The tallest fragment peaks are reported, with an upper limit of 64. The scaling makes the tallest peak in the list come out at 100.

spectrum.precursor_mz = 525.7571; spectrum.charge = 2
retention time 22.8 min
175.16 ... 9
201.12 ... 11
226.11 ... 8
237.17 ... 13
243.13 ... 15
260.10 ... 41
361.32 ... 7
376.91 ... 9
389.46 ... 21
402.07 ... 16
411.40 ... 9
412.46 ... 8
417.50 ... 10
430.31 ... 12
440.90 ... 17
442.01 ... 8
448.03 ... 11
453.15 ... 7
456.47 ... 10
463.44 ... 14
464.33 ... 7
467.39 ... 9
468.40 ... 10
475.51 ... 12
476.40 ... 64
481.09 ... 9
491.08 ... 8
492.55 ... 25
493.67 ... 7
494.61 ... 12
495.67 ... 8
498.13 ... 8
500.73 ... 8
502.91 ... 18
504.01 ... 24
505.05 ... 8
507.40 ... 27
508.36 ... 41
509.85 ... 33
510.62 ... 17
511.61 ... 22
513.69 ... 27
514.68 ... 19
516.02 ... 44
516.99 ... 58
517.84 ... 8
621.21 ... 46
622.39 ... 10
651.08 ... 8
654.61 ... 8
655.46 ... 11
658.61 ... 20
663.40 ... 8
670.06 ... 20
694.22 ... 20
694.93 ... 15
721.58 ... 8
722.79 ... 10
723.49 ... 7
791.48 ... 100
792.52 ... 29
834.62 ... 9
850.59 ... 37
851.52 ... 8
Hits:
* VC[Carbamidomethyl]GLEMSVR, probability 0.99
Mass error: -0.1 ppm
Explained intensity: 32%
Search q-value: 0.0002
Measured neutral mass: 1049.500 Da
Peak annotations:
175.16: y1
361.32: y3
621.21: y5
791.48: y7
476.40: y8++
260.10: b2
430.31: b4
516.99: prec-H2O++
622.39: y5 isotope
792.52: y7 isotope

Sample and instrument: Organism of origin: Trypanosoma brucei brucei TREU927. Conditions of this sample: strain: TREU927; material: affinity-purified mitoribosomal small subunit assembly intermediate. The enzyme used for digestion was trypsin. MS used: LTQ Orbitrap Elite. Fragments were measured at unit resolution, so match them within 0.5 m/z.